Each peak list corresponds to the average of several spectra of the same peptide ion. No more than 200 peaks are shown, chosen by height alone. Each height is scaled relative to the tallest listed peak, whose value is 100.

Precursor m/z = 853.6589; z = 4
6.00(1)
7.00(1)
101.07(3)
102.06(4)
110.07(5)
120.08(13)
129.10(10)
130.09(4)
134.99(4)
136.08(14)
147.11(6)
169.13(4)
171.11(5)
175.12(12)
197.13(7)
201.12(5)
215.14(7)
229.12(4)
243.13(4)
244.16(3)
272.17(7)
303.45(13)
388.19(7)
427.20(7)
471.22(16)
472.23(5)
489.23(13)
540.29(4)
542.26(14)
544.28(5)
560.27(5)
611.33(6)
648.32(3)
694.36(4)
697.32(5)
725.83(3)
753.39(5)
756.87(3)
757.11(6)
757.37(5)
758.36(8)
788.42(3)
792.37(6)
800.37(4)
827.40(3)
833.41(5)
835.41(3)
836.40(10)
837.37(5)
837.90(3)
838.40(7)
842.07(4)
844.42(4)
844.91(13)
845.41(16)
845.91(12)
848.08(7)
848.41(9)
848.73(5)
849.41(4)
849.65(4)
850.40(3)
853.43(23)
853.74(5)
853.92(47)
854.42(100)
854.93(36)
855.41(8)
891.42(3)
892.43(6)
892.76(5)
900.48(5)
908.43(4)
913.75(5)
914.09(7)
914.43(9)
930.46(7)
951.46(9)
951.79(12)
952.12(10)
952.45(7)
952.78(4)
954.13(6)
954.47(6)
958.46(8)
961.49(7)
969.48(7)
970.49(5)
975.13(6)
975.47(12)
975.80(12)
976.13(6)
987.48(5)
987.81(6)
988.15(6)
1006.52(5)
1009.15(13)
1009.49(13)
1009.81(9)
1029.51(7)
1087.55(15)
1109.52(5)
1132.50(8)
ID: Q[-17.0265]YITALNIIHYM[+15.9949]HDKYSYEASLM[+15.9949]ALHDR
Confidence in the match: very strong, 99%
Modified residues: cyclisation to pyroglutamate on Q1, oxidation on M12 and oxidation on M23
Formula: C153H227N39O46S2
Intensity explained: 30%
Species: Escherichia coli
Fragment annotation: y1 175.12; y3 427.20; y4 540.29; y5 611.33; y6 758.36; y8 958.46; y9 1029.51; y14(2+) 850.40; y19(3+) 800.37; y22(3+) 913.75; y23(3+) 951.46; y24(3+) 975.13; y25(4+) 756.87; b3 388.19; b4 489.23; b5 560.27; b8 900.48; y6-CH4SO 694.36; b4-H2O 471.22; b5-H2O 542.26; E immonium 102.06; H immonium 110.07; Y immonium 136.08; b4-H2O+i 472.23; y25(4+)+i 757.11; y25(4+)+2i 757.37; y22(3+)+i 914.09; y22(3+)+2i 914.43; y23(3+)+i 951.79; y23(3+)+2i 952.12; y23(3+)+3i 952.45; y24(3+)+i 975.47; y24(3+)+2i 975.80; y24(3+)+3i 976.13

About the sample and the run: Source species: Escherichia coli. The method of fragmentation was HCD.